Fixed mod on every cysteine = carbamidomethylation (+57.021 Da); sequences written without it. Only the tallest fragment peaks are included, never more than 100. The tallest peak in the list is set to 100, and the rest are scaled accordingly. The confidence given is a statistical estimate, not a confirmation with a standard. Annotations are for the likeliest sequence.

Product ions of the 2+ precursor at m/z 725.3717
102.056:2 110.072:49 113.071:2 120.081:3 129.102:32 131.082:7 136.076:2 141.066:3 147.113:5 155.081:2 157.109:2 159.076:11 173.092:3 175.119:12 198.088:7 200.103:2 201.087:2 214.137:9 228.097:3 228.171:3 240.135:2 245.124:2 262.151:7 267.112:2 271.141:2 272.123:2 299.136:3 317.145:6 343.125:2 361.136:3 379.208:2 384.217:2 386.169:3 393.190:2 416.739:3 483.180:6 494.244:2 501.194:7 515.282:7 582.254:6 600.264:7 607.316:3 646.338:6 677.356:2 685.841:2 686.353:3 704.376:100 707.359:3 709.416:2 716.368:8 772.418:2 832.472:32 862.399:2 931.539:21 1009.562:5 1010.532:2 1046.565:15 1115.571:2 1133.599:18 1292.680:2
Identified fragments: a2 131.082 | b2-H2O 141.066 | y1-H2O 157.109 | b2 159.076 | y1 175.119 | b3-H2O 198.088 | int VK 228.171 | y2-NH3 245.124 | y2 262.151 | b4-H2O 299.136 | b4 317.145 | int GTSD 361.136 | b5-H2O 386.169 | y3 393.190 | y7^2+ 416.739 | y4 494.244 | b6-H2O 501.194 | b7-H2O 600.264 | y12^2+ 646.338 | y6 704.376 | p-H2O^2+ 716.368 | y7 832.472 | y8 931.539 | y9 1046.565 | y10 1133.599
Possible identities:
1. GTGTSDVKPLTMSR	confident, 99%
Mods: none | Precursor error: -0.3 ppm | Explained intensity: 62% | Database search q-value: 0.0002 | Species: Dreissena polymorpha | Observed mass: 1448.729 Da | Order not fixed by the main ion series: G1-T2, G3-T4, P9-L10

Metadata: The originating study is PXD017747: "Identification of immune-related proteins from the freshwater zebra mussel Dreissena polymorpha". The sample was sourced from Dreissena polymorpha. Proteolysis was carried out with trypsin. The experiment used Q Exactive HF as its mass spectrometer.